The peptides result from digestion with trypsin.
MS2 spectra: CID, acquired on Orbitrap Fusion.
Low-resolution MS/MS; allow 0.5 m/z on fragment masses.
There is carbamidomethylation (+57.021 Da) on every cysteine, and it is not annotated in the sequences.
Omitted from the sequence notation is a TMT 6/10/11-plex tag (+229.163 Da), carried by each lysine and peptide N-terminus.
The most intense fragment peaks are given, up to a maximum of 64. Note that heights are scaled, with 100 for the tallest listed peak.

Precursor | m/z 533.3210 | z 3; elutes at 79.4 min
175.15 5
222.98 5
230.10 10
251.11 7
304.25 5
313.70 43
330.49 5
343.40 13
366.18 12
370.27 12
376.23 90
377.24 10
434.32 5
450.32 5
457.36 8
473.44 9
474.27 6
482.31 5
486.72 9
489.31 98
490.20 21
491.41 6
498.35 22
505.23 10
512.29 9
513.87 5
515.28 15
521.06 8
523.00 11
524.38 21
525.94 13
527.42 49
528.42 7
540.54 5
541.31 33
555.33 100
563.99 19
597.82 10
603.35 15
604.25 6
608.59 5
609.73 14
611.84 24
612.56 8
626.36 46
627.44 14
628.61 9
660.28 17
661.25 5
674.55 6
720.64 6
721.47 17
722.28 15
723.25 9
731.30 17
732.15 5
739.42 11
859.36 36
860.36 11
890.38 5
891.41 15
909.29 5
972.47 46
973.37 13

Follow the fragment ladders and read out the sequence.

Precursor m/z = 533.3210, charge = 3+, neutral mass = 1596.941 Da.

Reading from the C-terminal end, the y series starts at water plus a proton (19.018):
y1 376.23: +357.21 = K(+229.16)
y2 489.31: +113.08 = L/I
y3 626.36: +137.05 = H
y4 739.42: +113.06 = L/I
Final y -> MH+: 858.53 = an open gap

b-ion series, N-terminus onward, starting at 1.007 (a proton):
b2 474.27: +473.26 = a gap (could be D + E, or F + P, or L/I + M, or M(+15.99) + P, after taking off the terminal +229.16, in either order)
b(n) 660.28: +186.01 = a gap (could be W, or A + D, or E + G, or S + V, in either order)
b(n) 731.30: +71.02 = A
b(n) 859.36: +128.06 = Q
b(n) 972.47: +113.11 = L/I
Between the last b ion and the whole peptide (MH+ - H2O): 607.47 = an open gap

These steps get as far as [473.26][186.01]AQLHLK, leaving the gaps open. L is written for L/I.

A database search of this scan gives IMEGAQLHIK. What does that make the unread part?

Gap 473.26 -> [TMT6plex]-IM (473.287)
Gap 186.01 -> EG (186.064)
The peptide's calculated mass is 1596.943 Da.

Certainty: very strong, 99%
Matched peaks:
- 313.70: y6+++ or y3++
- 366.18: b5++
- 370.27: y4++
- 376.23: y1+
- 377.24: y1+ 13C
- 434.32: y5++
- 474.27: b2+
- 486.72: b7++
- 489.31: y2+
- 490.20: y2+ 13C
- 498.35: y7++
- 527.42: precursor-H2O+++
- 555.33: b8++
- 611.84: b9++
- 626.36: y3+
- 627.44: y3+ 13C
- 660.28: b4+
- 661.25: b4+ 13C
- 721.47: y4-H2O+
- 731.30: b5+
- 732.15: b5+ 13C
- 739.42: y4+
- 859.36: b6+
- 860.36: b6+ 13C
- 972.47: b7+
- 973.37: b7+ 13C